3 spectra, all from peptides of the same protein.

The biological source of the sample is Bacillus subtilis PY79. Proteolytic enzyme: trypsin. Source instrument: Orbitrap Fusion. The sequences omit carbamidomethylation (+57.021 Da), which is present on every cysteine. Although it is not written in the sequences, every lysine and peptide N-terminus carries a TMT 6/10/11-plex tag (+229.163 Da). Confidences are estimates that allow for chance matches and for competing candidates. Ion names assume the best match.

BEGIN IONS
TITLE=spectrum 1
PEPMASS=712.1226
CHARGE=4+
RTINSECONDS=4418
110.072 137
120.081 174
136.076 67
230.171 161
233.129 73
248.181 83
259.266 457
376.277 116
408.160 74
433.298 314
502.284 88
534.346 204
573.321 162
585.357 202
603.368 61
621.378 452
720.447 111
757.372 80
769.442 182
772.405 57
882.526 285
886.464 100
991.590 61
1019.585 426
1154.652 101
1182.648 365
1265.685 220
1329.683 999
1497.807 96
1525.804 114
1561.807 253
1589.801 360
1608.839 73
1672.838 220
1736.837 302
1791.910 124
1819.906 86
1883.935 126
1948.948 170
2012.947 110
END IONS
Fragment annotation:
- 376.277: y1 +K
- 433.298: y2 +G
- 534.346: y3 +T
- 621.378: y4 +S
- 720.447: y5 +V
- 502.284: b3 +SGQ
- 573.321: b4 +A
- 769.442: b6 +PV
- 882.526: b7 +I
- 1019.585: b8 +H
- 1182.648: b9 +Y
- 1329.683: b10 +M(+15.99)
- 1589.801: b12 +PY
- 1736.837: b13 +M(+15.99)
- 2012.947: b15 +FE
- 603.368: y4-H2O
- 1265.685: b10-CH4SO
- 1525.804: b12-CH4SO
- 1672.838: b13-CH4SO
- 1819.906: b14-CH4SO
- 1948.948: b15-CH4SO
- 991.590: a8
- 1154.652: a9
- 1561.807: a12
- 408.160: internal-YM(+15.99)P
- 757.372: internal-PVIHYM(+15.99)
- 110.072: H immonium
- 120.081: F immonium
- 136.076: Y immonium
- 230.171: tag ion
Peptide: SGQAPVIHYM(+15.99)PYM(+15.99)FELVSTGK
Chance of being right: 99%

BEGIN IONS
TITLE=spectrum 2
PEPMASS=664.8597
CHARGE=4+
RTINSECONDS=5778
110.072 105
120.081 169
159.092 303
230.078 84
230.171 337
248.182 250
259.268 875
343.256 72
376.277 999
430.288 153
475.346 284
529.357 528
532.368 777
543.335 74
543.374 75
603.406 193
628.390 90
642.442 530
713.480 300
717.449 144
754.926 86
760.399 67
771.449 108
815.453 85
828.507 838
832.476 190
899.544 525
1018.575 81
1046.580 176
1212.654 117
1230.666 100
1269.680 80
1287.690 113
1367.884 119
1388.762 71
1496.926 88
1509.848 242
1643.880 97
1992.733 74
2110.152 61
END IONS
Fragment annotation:
- 376.277: y1 +K
- 475.346: y2 +V
- 532.368: y3 +G
- 603.406: y4 +A
- 717.449: y5 +N
- 832.476: y6 +D
- 1018.575: y8 +SV
- 343.256: b1 +L
- 430.288: b2 +S
- 529.357: b3 +V
- 642.442: b4 +I
- 713.480: b5 +A
- 828.507: b6 +D
- 899.544: b7 +A
- 1046.580: b8 +M(+15.99)
- 815.453: y6-NH3
- 1230.666: b10-H2O
- 1287.690: b11-H2O
- 1388.762: b12-CH4SO
- 230.078: internal-DN
- 120.081: F immonium
- 159.092: W immonium
- 230.171: tag ion
Peptide: LSVIADAM(+15.99)TTGFWSVDNAGVK
Chance of being right: 99%

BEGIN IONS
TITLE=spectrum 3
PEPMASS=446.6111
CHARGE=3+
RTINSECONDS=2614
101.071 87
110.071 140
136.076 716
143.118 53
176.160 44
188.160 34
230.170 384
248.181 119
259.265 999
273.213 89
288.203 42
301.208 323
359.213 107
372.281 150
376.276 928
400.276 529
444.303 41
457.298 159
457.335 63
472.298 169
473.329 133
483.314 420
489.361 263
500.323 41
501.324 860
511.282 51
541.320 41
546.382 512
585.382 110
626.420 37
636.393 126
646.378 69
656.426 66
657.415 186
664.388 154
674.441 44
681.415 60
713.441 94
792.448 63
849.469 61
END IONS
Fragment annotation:
- 376.276: y1 +K
- 489.361: y2 +I
- 546.382: y3 +G
- 674.441: y4 +Q
- 301.208: b1 +A
- 400.276: b2 +V
- 501.324: b3 +T
- 664.388: b4 +Y
- 792.448: b5 +Q
- 849.469: b6 +G
- 657.415: y4-NH3
- 483.314: b3-H2O
- 646.378: b4-H2O
- 273.213: a1
- 372.281: a2
- 473.329: a3
- 636.393: a4
- 101.071: Q immonium
- 136.076: Y immonium
- 230.170: tag ion
Peptide: AVTYQGIK
Chance of being right: 99%

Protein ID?
Uncharacterized zinc-type alcohol dehydrogenase-like protein AdhB (adhB, O06012).

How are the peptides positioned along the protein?
AVTYQGIK (3-10), LSVIADAMTTGFWSVDNAGVK (157-177), SGQAPVIHYMPYMFELVSTGK (321-341).

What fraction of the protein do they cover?
The coverage comes to 50 of 378 residues, or 13%.